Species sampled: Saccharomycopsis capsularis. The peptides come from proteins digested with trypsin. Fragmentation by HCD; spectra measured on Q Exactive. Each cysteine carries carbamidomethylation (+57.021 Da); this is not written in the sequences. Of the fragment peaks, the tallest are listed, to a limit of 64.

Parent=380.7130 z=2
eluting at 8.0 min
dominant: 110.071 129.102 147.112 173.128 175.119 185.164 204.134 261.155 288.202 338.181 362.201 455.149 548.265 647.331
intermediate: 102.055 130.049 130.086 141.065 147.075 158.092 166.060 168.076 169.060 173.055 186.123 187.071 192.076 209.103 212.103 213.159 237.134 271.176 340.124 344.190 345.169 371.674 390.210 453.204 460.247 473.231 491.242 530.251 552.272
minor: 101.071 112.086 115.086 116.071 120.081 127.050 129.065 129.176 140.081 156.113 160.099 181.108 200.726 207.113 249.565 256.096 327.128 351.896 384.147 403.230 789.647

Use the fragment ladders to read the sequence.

At charge 2+, a precursor m/z of 380.7130 gives a neutral mass of 759.411 Da.

y series, C-terminal residue first, counted from water plus a proton (19.018):
y1 147.112: +128.094 = K
y2 204.134: +57.022 = G
y3 261.155: +57.021 = G
y4 362.201: +101.046 = T
y5 491.242: +129.041 = E
y6 548.265: +57.023 = G
y7 647.331: +99.066 = V
Gap between the last y ion and the whole peptide (MH+): 113.09 = L/I

IVGETGGK matches; calculated mass 759.413 Da. The mass differences alone cannot distinguish L from I.

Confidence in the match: 99%
Peak assignments: [(102.06, "imm(E)"), (129.10, "y1-H2O"), (130.09, "y1-NH3"), (147.11, "y1"), (169.06, "internal GE-H2O"), (185.16, "a2"), (186.12, "y2-H2O"), (187.07, "internal GE"), (204.13, "y2"), (213.16, "b2"), (261.16, "y3"), (344.19, "y4-H2O"), (362.20, "y4"), (473.23, "y5-H2O"), (491.24, "y5"), (530.25, "y6-H2O"), (548.27, "y6"), (647.33, "y7")]